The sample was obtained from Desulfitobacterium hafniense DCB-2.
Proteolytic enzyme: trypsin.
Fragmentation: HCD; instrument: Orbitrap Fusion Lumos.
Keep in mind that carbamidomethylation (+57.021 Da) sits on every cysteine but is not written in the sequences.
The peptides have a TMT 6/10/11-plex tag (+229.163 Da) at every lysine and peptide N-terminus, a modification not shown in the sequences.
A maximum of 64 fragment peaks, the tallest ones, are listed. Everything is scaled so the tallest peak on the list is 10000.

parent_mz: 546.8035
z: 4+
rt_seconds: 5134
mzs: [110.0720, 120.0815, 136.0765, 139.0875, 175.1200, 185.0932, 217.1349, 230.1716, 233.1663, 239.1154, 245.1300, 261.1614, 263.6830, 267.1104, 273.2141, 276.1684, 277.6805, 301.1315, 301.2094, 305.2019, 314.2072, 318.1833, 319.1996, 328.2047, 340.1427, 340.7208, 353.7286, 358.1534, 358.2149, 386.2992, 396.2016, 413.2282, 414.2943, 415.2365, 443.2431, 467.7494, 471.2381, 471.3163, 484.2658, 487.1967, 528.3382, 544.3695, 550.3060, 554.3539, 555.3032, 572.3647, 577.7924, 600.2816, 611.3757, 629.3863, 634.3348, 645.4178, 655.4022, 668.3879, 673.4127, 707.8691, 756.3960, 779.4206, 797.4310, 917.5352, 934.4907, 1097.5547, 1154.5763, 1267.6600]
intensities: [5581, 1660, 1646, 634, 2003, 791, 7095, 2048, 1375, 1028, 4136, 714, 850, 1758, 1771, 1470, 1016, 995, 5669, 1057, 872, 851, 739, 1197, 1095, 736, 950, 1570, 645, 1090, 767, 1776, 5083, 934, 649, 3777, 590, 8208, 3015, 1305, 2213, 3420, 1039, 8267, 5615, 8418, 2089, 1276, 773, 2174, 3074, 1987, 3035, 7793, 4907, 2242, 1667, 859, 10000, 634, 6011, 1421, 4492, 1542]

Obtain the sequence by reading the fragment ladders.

The precursor ion at m/z 546.8035 carries charge 4+, so its neutral mass is 2183.185 Da.

y ladder from the C-terminus, baseline water + proton = 19.018:
y1 175.1200: +156.1022 = R
y2 276.1684: +101.0484 = T
y3 413.2282: +137.0598 = H
y4 484.2658: +71.0376 = A
y5 555.3032: +71.0374 = A
y6 668.3879: +113.0847 = L/I
y7 797.4310: +129.0431 = E
y8 934.4907: +137.0597 = H
y9 1097.5547: +163.0640 = Y
y10 1154.5763: +57.0216 = G
y11 1267.6600: +113.0837 = L/I
Step from the final y ion to the whole peptide (MH+): 916.53 = a gap, not read here

b series read N-terminus first; origin at a proton (1.007):
b1 301.2094: +300.2021 = A with the terminal +229.16
b2 414.2943: +113.0849 = L/I
b3 471.3163: +57.0220 = G
b4 572.3647: +101.0484 = T
b5 673.4127: +101.0480 = T
b7 917.5352: +244.1225 = tentatively F + P, or L/I + M, order unknown

What the steps support is ALGTT[244.1225 Da]LGYHELAAHTR; they leave the rest open. Any L could be I.

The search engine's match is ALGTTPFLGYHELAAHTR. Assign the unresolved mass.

244.1225 Da is PF, whose residues add up to 244.121.
Total: 2183.169 Da calculated, 2183.185 Da from the precursor.

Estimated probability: 0.99
Fragment matches:
ion	m/z
y1	175.1200
y2	276.1684
y3	413.2282
y4	484.2658
y5	555.3032
y6	668.3879
y7	797.4310
y8	934.4907
y8(2+)	467.7494
y9	1097.5547
y10	1154.5763
y10(2+)	577.7924
y11	1267.6600
y11(2+)	634.3348
y12(2+)	707.8691
y13(2+)	756.3960
b1	301.2094
b2	414.2943
b3	471.3163
b4	572.3647
b5	673.4127
b7	917.5352
y3-NH3	396.2016
y7-H2O	779.4206
b4-H2O	554.3539
b5-H2O	655.4022
a1	273.2141
a2	386.2992
a4	544.3695
a5	645.4178
internal PF-CO	217.1349
internal FL-CO	233.1663
internal HT	239.1154
internal PF	245.1300
internal FL	261.1614
internal HE	267.1104
internal YH	301.1315
internal FLG	318.1833
internal GYH	358.1534
internal PFL	358.2149
internal PFLG	415.2365
internal LGYH	471.2381
internal GYHE	487.1967
imm. H	110.0720
imm. F	120.0815
imm. Y	136.0765
whole tag	230.1716